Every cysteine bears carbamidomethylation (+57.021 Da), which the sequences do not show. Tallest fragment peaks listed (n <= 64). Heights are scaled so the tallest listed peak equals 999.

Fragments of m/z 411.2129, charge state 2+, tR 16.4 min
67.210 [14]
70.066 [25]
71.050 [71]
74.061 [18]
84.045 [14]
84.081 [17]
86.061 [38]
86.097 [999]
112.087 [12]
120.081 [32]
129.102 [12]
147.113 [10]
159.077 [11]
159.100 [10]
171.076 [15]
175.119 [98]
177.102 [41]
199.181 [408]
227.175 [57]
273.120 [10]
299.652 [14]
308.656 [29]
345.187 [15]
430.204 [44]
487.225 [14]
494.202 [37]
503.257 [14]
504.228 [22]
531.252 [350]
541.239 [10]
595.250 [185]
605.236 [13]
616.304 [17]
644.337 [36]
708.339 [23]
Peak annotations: [(175.12, "y1"), (494.20, "y4"), (595.25, "y5"), (708.34, "y6"), (227.18, "b2"), (273.12, "y2-17"), (430.20, "y4-64"), (531.25, "y5-64"), (644.34, "y6-64"), (199.18, "a2"), (159.08, "int(TG)"), (74.06, "T immonium"), (86.10, "L/I immonium"), (112.09, "R-17 immonium")]
Proposed sequence: LITGM[Oxidation]DR, probability 99%
Backbone bonds with an ion: 4 of 6; Protein match: peptidylprolyl isomerase (FKBP10, A0A8C0YU11); Taxon: Canis lupus

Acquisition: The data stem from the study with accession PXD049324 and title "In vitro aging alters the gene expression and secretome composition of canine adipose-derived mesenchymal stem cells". The sample under study is from Canis lupus familiaris. The sample: strain: adipose-derived mesenchymal stem cells; material: secretome (conditioned culture medium); health: healthy donor; medium: serum-free DMEM low glucose, 48 h; extract: TCA/deoxycholate protein precipitation, trypsin digest. Proteolysis: trypsin. Mass spectrometer used: Q Exactive Plus.